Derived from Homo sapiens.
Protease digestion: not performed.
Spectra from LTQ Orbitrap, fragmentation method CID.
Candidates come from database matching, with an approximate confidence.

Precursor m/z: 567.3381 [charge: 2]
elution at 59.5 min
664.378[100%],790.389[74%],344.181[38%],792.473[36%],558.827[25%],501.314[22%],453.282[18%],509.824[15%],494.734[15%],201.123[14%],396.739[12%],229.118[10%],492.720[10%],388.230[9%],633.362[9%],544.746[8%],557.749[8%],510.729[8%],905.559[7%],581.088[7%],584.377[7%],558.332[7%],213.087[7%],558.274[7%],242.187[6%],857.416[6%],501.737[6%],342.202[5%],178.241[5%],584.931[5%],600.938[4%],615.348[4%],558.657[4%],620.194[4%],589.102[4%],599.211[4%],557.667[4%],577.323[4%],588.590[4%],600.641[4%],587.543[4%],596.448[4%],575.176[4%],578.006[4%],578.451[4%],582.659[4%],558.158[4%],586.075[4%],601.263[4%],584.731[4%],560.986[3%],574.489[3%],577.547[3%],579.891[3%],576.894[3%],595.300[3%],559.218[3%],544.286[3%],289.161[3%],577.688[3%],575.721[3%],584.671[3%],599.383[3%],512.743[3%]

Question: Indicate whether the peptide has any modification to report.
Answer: No modification to report.

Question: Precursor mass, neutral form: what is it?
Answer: Neutral mass = 2 × (m/z − 1.00728) = 1132.662 Da.

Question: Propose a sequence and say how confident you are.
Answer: DIIKYIVNR, probability 0.99

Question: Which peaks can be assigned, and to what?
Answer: 289.161 = y2, 388.230 = y3, 501.314 = y4, 664.378 = y5, 792.473 = y6, 396.739 = y6^2+, 905.559 = y7, 453.282 = y7^2+, 509.824 = y8^2+, 229.118 = b2, 342.202 = b3, 633.362 = b5, 615.348 = b5-18, 201.123 = a2, 558.332 = parent-18^2+, 558.827 = parent-17^2+, 242.187 = int IK

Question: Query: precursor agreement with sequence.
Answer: A theoretical m/z of 567.3375 puts the error at +1.1 ppm.

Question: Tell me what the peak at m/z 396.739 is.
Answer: m/z 396.739 corresponds to y6^2+, i.e. the last 6 residues (KYIVNR), charge 2+.